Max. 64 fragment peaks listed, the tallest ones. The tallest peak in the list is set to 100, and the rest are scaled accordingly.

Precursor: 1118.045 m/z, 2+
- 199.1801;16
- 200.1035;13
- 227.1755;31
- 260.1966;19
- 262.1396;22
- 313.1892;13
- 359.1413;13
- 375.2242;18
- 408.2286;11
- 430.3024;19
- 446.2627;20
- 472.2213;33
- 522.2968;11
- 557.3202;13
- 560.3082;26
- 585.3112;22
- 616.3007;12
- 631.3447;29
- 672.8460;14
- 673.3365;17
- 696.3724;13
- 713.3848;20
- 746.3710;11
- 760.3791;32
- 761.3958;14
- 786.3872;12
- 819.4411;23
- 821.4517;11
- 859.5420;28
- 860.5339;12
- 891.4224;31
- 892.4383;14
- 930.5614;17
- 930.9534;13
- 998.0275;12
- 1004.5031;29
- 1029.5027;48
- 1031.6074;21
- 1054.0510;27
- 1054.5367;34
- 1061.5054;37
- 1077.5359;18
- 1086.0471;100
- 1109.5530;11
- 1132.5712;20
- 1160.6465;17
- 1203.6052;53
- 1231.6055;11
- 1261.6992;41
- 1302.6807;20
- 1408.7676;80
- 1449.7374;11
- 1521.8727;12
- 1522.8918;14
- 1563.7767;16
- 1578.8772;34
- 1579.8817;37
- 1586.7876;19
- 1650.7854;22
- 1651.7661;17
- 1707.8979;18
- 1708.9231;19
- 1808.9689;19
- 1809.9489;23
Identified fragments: y_2 = 262.1396, y_3 = 375.2242, y_4 = 446.2627, y_5 = 560.3082, y_6 = 631.3447, y_7 = 760.3791, y_8 = 891.4224, y_9 = 1004.5031, y_10 = 1132.5712, y_11 = 1203.6052, y_12 = 1302.6807, y_14 = 1563.7767, y_15 = 1650.7854, y_20++ = 1061.5054, b_5 = 472.2213, b_6 = 585.3112, b_8 = 786.3872, b_12 = 1231.6055, y_15-CH4SO = 1586.7876, y_20-CH4SO++ = 1029.5027, b_5-CH4SO = 408.2286, precursor-CH4SO++ = 1086.0471, precursor-NH3++ = 1109.5530, internal AQL = 313.1892, internal PGGM[+15.9949] = 359.1413
Potential peptides: {"IPGGM[+15.9949]ISNM[+15.9949]VAQLMEANALDK": "98%"}
Mods: oxidation on M5 and oxidation on M9 | Formula: C93H159N25O32S3 | Theoretical neutral mass: 2234.0745 Da | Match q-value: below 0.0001 | Species: Aquifex aeolicus | Order not fixed by the main ion series: P2-M5, D20-K21
Probable second peptide in the scan: LLAQTEGIFTETAGGTTIAVLK/2 at m/z 1117.62, with b_2 = 227.1755, y_2 = 260.1966, y_4 = 430.3024, b_7 = 713.3848, y_10 = 930.5614, y_11 = 1031.6074, y_13 = 1261.6992, y_14 = 1408.7676, y_16 = 1578.8772, y_18 = 1808.9689

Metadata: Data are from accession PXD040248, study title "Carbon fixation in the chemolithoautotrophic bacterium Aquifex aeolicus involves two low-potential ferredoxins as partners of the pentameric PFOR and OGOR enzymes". This sample is of Aquifex aeolicus origin. Conditions of this sample: strain: VF5; material: cells; medium: SME mineral medium with thiosulfate under H2/CO2; time: late exponential phase; extract: total protein extract (5% SDS), S-Trap digestion. Protease for the digest: trypsin. The instrument was Q Exactive, and the fragmentation method was HCD.